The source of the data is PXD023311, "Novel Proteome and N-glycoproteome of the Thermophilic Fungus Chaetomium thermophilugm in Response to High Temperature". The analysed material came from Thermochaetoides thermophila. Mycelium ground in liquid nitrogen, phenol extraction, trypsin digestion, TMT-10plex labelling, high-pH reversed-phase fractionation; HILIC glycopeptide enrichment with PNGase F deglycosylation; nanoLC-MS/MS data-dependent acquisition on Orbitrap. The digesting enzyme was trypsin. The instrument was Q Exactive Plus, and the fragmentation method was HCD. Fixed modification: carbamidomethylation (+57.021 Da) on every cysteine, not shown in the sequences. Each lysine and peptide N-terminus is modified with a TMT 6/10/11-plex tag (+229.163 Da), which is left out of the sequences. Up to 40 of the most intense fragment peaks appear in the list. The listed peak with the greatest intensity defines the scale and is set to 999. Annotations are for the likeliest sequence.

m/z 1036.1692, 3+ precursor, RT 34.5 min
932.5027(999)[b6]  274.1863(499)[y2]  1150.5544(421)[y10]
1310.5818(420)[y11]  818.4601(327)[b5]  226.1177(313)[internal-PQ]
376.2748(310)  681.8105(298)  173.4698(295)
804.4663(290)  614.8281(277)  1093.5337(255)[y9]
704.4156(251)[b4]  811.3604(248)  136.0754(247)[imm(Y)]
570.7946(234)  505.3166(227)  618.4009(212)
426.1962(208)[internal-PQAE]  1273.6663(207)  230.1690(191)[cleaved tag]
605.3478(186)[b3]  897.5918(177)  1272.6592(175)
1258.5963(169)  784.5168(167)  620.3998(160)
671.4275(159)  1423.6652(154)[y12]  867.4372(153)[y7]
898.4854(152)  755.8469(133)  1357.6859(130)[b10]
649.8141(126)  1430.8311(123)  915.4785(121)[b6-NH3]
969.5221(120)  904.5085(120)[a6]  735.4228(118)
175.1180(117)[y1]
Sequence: DLFVNNPQAEYYICGPESFMIDVR [0.99]
Error: +2.5 ppm; Explained intensity: 54%; Bonds covered: 12 of 23; Protein match: nitric oxide dioxygenase (CTHT_0019520, G0S336); Precursor neutral mass: 3105.486 Da; Order not fixed by the main ion series: D1-F3, P7-E10, P16-E17, S18-D22